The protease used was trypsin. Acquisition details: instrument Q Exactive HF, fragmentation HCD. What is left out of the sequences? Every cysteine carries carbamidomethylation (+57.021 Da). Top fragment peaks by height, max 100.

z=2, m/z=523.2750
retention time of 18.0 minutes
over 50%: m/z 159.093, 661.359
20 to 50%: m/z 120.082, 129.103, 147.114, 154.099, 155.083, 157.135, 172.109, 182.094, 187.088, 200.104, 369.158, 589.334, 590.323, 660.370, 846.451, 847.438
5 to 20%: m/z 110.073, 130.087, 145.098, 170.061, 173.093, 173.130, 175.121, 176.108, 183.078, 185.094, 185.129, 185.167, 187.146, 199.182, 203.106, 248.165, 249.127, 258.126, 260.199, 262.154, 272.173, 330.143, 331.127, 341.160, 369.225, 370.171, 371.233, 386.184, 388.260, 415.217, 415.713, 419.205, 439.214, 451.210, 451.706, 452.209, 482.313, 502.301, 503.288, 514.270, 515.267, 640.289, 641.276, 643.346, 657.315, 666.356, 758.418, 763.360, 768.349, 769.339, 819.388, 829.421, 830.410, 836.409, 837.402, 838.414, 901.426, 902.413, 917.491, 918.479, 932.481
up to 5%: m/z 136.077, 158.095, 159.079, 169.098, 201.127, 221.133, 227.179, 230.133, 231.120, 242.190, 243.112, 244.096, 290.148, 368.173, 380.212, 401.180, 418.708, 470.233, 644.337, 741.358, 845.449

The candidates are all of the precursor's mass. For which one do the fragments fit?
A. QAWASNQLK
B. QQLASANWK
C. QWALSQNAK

A, which is QAWASNQLK. How many b and y ions match? 10 for A, 2 for B and 4 for C.

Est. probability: 99%
Peak assignments: 129.10 y1-H2O+; 130.09 y1-NH3+; 147.11 y1+; 159.08 int AS; 159.09 imm(W); 172.11 a2+; 182.09 b2-H2O+; 183.08 b2-NH3+; 200.10 b2+; 230.13 int AW-CO; 242.19 y2-H2O+; 243.11 int NQ; 258.13 int AW; 260.20 y2+; 330.14 int SNQ; 368.17 b3-H2O+; 369.16 b3-NH3+; 371.23 y3-NH3+; 386.18 b3+; 388.26 y3+; 401.18 int ASNQ; 415.22 y7-NH3++; 439.21 b4-H2O+; 502.30 y4+; 514.27 precursor-H2O++; 589.33 y5+; 640.29 b6-H2O+; 641.28 b6-NH3+; 643.35 y6-NH3+; 660.37 y6+; 768.35 b7-H2O+; 769.34 b7-NH3+; 829.42 y7-NH3+; 846.45 y7+; 917.49 y8+